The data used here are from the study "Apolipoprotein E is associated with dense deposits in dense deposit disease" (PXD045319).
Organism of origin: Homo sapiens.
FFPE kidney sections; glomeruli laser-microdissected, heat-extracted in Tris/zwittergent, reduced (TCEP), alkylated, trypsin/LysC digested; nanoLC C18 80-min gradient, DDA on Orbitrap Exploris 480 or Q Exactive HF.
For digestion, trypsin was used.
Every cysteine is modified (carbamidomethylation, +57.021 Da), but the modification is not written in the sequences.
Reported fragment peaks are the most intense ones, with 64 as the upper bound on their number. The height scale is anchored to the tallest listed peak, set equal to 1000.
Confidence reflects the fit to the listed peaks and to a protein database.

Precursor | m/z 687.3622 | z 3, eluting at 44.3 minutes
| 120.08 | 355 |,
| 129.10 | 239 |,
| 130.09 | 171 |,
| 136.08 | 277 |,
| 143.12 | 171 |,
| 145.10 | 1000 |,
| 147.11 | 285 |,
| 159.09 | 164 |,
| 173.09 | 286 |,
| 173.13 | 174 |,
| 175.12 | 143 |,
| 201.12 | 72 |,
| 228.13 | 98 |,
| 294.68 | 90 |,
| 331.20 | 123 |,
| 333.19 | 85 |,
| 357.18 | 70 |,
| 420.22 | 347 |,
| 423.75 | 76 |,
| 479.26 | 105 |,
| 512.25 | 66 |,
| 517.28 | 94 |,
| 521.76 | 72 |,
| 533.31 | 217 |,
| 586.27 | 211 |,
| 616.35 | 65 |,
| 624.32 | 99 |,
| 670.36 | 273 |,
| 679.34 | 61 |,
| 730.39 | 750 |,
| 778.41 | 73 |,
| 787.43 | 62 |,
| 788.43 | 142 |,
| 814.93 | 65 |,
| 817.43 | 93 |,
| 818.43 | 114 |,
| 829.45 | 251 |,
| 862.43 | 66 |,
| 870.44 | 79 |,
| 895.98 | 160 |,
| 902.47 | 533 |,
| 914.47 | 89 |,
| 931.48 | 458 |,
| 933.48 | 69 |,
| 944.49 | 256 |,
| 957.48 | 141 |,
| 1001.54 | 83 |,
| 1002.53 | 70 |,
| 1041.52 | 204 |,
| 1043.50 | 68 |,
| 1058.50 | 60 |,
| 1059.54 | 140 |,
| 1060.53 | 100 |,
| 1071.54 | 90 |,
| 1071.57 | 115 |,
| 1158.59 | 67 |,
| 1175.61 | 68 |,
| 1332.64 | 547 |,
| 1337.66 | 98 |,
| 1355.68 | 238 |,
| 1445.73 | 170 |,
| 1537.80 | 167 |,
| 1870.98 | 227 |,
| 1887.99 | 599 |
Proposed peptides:
  TAPYKNVNIQNFHISWK (confident)
Modified residues: none; Calculated mass: 2059.0639 Da; Matched intensity: 55%; Organism: Homo sapiens
Annotation: 145.10 a2, 1887.99 y15, 931.48 y7, 120.08 imm F, 420.22 y3, 173.09 b2, 147.11 y1, 136.08 imm Y, 670.36 y5, 944.49 y15^2+, 129.10 y1-H2O, 1870.98 y15-NH3, 533.31 y4, 1041.52 y8-H2O, 173.13 int IS-CO, 130.09 y1-NH3, 159.09 imm W, 895.98 y14^2+, 957.48 b16^2+, 1059.54 y8, 228.13 int NI, 817.43 y6, 333.19 y2, 1001.54 b9, 870.44 b8-H2O, 521.76 y8-NH3^2+, 201.12 int IS